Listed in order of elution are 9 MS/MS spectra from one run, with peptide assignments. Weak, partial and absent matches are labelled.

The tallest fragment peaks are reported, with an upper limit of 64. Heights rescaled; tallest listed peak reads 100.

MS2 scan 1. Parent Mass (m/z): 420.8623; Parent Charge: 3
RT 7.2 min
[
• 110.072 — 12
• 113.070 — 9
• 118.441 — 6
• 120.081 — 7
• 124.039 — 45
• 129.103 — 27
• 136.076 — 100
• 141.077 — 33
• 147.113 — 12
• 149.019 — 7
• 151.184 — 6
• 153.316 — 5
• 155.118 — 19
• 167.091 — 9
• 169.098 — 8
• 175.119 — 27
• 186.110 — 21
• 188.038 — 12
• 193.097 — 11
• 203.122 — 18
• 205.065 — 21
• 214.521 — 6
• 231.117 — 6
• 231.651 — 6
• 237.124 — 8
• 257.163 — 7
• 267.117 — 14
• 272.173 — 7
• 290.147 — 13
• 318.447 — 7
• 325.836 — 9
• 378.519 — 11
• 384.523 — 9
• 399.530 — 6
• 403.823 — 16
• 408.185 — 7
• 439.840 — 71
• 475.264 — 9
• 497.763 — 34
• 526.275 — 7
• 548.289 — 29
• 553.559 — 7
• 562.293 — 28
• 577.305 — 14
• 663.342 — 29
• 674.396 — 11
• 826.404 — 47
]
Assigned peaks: y1+ 175.119, y2+ 290.147, y3+ 475.264, y4+ 562.293, y5+ 663.342, y6+ 826.404, b2+ 205.065, precursor-CH4SO+++ 399.530, imm. Y 136.076
Suggested sequence: GM[+15.9949]VMYTSK[+57.0215]DR
Assignment confidence: 75%

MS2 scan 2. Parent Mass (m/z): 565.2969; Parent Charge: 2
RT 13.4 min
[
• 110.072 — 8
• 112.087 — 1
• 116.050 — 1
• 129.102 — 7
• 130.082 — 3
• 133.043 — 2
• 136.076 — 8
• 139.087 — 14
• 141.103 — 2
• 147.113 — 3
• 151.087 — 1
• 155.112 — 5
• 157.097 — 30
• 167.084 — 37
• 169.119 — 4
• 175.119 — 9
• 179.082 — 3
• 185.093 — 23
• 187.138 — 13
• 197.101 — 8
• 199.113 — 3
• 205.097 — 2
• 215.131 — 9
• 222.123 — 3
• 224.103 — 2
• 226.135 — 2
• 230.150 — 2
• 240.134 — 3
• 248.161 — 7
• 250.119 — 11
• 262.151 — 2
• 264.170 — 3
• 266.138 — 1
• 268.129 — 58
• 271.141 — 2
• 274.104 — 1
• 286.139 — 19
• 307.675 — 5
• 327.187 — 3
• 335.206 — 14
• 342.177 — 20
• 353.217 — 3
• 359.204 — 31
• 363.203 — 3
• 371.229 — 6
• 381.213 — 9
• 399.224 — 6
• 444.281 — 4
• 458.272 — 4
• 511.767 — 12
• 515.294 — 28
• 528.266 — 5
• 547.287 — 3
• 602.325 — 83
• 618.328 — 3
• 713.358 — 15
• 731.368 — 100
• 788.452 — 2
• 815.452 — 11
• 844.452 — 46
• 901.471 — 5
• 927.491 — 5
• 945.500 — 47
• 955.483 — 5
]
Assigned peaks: y1+ 175.119, y2+ 262.151, y3+ 359.204, y4+ 458.272, y5+ 515.294, y6+ 602.325, y7+ 731.368, y8+ 844.452, y9+ 945.500, b2+ 185.093, b3+ 286.139, b4+ 399.224, b5+ 528.266, y3-NH3+ 342.177, y7-H2O+ 713.358, y9-H2O+ 927.491, b2-H2O+ 167.084, b3-H2O+ 268.129, b4-H2O+ 381.213, a2+ 157.097, a4+ 371.229, int(ESG) 274.104, imm. R-NH3 112.087
Suggested sequence: [+26.0157]-ASTLESGVPSR
Assignment confidence: 85%
Calculated monoisotopic mass: 1128.5775 Da

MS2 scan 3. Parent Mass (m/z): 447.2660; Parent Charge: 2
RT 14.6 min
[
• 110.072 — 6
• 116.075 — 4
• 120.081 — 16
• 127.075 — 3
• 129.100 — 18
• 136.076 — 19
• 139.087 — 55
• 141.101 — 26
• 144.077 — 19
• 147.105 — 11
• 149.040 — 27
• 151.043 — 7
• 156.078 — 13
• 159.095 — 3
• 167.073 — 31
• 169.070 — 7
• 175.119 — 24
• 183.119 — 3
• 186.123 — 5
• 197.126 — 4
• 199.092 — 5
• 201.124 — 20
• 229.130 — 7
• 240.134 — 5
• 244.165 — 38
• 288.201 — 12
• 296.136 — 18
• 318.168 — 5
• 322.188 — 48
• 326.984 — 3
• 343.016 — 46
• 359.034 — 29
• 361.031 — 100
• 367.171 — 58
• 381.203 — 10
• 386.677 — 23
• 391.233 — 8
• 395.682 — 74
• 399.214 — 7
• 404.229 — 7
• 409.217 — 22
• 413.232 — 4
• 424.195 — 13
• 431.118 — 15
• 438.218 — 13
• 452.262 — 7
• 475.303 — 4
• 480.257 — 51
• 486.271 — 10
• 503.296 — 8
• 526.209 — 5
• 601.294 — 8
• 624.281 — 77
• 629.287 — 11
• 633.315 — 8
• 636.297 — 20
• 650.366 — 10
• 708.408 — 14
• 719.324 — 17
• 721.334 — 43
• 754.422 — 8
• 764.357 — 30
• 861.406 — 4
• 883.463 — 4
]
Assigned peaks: none made
Suggested sequence: none found

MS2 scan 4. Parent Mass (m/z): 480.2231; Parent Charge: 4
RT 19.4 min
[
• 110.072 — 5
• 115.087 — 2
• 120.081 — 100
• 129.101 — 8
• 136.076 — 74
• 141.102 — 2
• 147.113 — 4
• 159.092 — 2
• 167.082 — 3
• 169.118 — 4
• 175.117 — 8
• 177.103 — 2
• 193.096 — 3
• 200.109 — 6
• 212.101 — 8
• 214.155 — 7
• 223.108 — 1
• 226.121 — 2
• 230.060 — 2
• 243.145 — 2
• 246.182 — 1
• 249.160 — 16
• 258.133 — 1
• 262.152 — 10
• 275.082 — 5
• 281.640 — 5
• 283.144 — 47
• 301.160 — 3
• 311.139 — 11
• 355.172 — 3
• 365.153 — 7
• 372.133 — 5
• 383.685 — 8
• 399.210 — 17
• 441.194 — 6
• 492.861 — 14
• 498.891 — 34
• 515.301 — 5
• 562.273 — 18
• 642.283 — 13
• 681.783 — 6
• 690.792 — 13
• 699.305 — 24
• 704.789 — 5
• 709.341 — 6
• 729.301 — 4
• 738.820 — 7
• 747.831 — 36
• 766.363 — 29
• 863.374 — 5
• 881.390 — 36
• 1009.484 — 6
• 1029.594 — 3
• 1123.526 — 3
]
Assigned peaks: y1+ 175.117, y2+ 262.152, y3+ 399.210, y3++ 200.109, y4+ 562.273, y4++ 281.640, y5+ 709.341, y5++ 355.172, y6+ 766.363, y6++ 383.685, y7+ 881.390, y8+ 1009.484, y9+ 1123.526, y10++ 642.283, y11++ 699.305, y12++ 747.831, y12+++ 498.891, b2+ 311.139, y7-H2O+ 863.374, y11-NH3++ 690.792, y12-H2O++ 738.820, a2+ 283.144, int(PN) 212.101, int(NK) 243.145, int(NC[+57.0215]) 275.082, int(PNC[+57.0215]) 372.133, int(PNC[+57.0215]NKN[+0.9840]) 729.301, imm. H 110.072, imm. F 120.081, imm. Y 136.076
Suggested sequence: FYLPNC[+57.0215]NKN[+0.9840]GFYHSR
Assignment confidence: 99%
Molecular formula: C87H120N24O24S; Calculated monoisotopic mass: 1916.8628 Da; Source protein: Insulin-like growth factor-binding protein 1 (IGFBP1, P08833); Protein's organism: Homo sapiens

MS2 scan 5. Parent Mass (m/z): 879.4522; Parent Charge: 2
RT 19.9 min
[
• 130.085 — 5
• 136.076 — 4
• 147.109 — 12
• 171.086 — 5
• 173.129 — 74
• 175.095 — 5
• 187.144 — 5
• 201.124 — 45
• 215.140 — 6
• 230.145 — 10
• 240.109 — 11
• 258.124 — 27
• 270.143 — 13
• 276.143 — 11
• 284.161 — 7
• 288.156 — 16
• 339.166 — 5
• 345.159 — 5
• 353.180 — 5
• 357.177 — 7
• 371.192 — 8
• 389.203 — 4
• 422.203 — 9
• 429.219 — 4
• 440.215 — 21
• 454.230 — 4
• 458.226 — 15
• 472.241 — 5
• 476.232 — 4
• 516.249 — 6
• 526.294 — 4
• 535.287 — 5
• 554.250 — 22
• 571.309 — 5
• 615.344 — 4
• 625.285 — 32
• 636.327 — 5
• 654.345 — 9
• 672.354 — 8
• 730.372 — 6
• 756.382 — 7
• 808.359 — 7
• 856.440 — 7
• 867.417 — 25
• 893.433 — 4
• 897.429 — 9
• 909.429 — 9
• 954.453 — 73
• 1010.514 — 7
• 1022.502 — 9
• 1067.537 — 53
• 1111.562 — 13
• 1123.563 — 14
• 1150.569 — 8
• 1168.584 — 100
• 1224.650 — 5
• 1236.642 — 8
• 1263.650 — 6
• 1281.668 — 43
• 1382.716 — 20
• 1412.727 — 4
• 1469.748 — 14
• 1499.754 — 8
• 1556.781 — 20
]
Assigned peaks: y4+ 535.287, b2+ 201.124, b3+ 288.156, b4+ 389.203, b5+ 476.232, b10+ 1067.537, y1-NH3+ 130.085, y11-NH3+ 1263.650, b3-H2O+ 270.143, b4-H2O+ 371.192, b5-H2O+ 458.226, a2+ 173.129, imm. Y 136.076
Suggested sequence: LSSTSVYDLTPGEKMK as its M+2 isotope
Assignment confidence: 50%

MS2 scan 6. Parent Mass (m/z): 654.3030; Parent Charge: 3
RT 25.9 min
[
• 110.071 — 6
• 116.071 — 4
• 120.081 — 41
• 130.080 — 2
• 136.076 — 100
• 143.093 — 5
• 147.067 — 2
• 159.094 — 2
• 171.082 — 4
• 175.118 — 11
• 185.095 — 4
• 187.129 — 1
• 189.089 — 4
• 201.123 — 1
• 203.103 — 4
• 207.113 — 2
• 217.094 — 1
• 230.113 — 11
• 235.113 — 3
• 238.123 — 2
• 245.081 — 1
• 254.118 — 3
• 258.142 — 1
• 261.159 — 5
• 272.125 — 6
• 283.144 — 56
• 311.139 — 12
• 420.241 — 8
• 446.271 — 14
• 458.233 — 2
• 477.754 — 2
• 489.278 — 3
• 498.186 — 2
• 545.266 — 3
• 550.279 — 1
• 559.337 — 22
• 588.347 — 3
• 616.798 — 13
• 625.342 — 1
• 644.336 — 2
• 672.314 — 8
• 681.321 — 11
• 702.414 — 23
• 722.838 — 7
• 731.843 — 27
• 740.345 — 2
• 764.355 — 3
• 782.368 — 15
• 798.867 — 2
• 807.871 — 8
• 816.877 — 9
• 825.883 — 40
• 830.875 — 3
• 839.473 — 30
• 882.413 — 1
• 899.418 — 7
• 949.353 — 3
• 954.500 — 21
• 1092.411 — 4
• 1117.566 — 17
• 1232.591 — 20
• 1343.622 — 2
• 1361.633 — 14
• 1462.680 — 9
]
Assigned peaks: y1+ 175.118, y4+ 446.271, y6+ 702.414, y7+ 839.473, y7++ 420.241, y8+ 954.500, y8++ 477.754, y9+ 1117.566, y10+ 1232.591, y10++ 616.798, y11+ 1361.633, y11++ 681.321, y12+ 1462.680, y12++ 731.843, y13++ 782.368, y14++ 825.883, y15++ 899.418, b2+ 311.139, y9-H2O++ 550.279, y11-H2O+ 1343.622, y11-H2O++ 672.314, y12-H2O++ 722.838, y14-H2O++ 816.877, a2+ 283.144, int(TT) 203.103, imm. H 110.071, imm. F 120.081, imm. Y 136.076
Suggested sequence: YFSTTEDYDHE[+14.0157]ITGLR
Assignment confidence: 90%
Molecular formula: C87H125N21O31; Calculated monoisotopic mass: 1959.8850 Da; Source protein: Pancreatic adenocarcinoma up-regulated factor (ZG16B, Q96DA0); Protein's organism: Homo sapiens

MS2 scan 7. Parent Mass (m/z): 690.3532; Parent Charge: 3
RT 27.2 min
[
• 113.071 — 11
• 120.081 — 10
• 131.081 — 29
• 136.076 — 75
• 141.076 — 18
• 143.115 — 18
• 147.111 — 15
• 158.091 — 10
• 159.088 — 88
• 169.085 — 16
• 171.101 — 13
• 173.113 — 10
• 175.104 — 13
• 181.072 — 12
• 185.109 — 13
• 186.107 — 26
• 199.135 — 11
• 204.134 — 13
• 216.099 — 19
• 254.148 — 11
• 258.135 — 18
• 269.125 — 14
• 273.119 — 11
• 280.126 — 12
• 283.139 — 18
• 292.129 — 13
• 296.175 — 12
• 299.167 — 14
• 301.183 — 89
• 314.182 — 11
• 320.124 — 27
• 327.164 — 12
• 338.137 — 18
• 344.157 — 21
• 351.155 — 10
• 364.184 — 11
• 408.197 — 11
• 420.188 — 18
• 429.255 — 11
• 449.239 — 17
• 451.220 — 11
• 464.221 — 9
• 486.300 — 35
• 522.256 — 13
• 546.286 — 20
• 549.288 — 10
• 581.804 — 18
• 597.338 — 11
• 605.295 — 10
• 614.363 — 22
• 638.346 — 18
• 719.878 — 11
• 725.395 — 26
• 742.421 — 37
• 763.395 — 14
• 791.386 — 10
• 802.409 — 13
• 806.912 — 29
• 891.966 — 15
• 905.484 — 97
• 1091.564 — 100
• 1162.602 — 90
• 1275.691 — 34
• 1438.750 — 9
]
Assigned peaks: y1+ 147.111, y2+ 204.134, y4+ 486.300, y5+ 614.363, y6+ 742.421, y7+ 905.484, y8+ 1091.564, y8++ 546.286, y9+ 1162.602, y9++ 581.804, y10+ 1275.691, y10++ 638.346, y11+ 1438.750, y11++ 719.878, y12++ 763.395, y13++ 806.912, y15++ 891.966, b4+ 344.157, y5-NH3+ 597.338, y6-NH3+ 725.395, b3-H2O+ 269.125, a2+ 131.081, int(SQ) 216.099, int(SQG) 273.119, int(YQ) 292.129, int(QK[+57.0215]) 314.182, int(SSY-H2O) 320.124, int(SSY) 338.137, int(YQQ) 420.188, int(ISSY) 451.220, imm. Y 136.076
Suggested sequence: ASQGISSYLAWYQQK[+57.0215]PGK
Assignment confidence: 75%

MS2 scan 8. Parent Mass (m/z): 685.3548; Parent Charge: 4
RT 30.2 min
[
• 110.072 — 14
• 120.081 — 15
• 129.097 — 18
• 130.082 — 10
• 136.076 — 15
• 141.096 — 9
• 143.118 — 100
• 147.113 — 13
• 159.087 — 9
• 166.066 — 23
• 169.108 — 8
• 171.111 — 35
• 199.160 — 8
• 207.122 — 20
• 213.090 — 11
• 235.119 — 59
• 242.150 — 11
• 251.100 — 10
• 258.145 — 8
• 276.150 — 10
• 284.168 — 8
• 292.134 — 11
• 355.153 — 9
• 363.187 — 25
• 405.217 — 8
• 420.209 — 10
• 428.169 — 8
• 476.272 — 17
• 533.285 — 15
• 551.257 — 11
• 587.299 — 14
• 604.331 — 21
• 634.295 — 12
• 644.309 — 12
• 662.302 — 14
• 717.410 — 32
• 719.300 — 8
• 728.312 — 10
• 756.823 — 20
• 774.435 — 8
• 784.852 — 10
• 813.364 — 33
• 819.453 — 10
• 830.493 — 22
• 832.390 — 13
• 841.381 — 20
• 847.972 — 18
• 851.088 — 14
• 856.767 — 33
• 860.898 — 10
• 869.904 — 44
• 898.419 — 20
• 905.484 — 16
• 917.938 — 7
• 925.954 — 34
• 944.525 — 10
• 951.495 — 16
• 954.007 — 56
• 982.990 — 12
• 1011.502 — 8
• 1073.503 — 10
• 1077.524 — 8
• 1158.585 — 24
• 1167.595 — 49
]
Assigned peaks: y1+ 147.113, y2+ 276.150, y3+ 363.187, y4+ 476.272, y5+ 604.331, y6+ 717.410, y7+ 830.493, y14++ 847.972, y15++ 905.484, y16++ 954.007, y20++ 1167.595, y22+++ 856.767, b2+ 171.111, b4+ 405.217, b8+ 832.390, b16++ 898.419, b18++ 1011.502, y2-H2O+ 258.145, y5-NH3+ 587.299, y20-H2O++ 1158.585, a2+ 143.118, int(PH-CO) 207.122, int(PH) 235.119, int(LQ) 242.150, imm. H 110.072
Suggested sequence: AVPHPDSQPDTIDH[+57.0215]DLLLLQLSEK
Assignment confidence: 40%
Other contenders: AVPHPDSQPD[+57.0215]TIDHDLLLLQLSEK - 10%; AVPHPDSQPDTIDHD[+57.0215]LLLLQLSEK - 10%; AVPHPDSQPDTID[+57.0215]HDLLLLQLSEK - 10%
The doubt is over which residue is modified.

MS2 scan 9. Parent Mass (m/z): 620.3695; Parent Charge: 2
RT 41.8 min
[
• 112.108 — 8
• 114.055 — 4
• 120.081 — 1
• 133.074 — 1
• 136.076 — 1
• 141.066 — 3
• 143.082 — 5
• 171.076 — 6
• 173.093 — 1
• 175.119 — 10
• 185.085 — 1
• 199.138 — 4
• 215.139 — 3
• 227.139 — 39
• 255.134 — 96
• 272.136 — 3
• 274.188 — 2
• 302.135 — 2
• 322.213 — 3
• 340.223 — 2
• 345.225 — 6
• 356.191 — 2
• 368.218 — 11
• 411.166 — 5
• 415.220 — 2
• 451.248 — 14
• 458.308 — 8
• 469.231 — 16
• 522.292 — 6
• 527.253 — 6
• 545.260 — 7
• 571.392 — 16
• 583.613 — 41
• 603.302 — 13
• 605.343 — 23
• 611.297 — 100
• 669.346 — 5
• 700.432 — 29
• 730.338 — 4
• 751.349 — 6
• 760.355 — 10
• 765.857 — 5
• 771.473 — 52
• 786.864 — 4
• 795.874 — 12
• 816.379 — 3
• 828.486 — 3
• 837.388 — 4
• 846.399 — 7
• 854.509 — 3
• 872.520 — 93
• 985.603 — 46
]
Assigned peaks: y1+ 175.119, y2+ 274.188, y3+ 345.225, y4+ 458.308, y5+ 571.392, y6+ 700.432, y7+ 771.473, y8+ 872.520, y9+ 985.603, b2+ 255.134, b3+ 368.218, b6+ 669.346, y8-H2O+ 854.509, b5-H2O+ 522.292, a2+ 227.139, a3+ 340.223, int(TA) 173.093, int(IT) 215.139, int(TAE) 302.135, int(ITAE) 415.220
Suggested sequence: [+26.0157]-LDITAEILAVR
Assignment confidence: 85%
Calculated monoisotopic mass: 1238.7234 Da; Source protein: BPI fold-containing family A member 1 (BPIFA1, Q9NP55); Protein's organism: Homo sapiens

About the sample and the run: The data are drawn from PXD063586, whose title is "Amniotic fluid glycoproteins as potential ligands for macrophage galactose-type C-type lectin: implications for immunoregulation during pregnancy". This sample is of Homo sapiens origin. The study tests whether human amniotic fluid glycoproteins bind the macrophage galactose-type C-type lectin (MGL, CLEC10A), a possible immunoregulatory route during pregnancy. Amniotic fluid proteins were isolated by MGL pull-down and by the GalNAc-binding lectins WFL and VVL, and identified by LC-MS/MS. MGL-isolated proteins were also separated by gel into fractions. Sample conditions: material: amniotic fluid. Enzyme: trypsin. Acquisition was done on Orbitrap Exploris 480.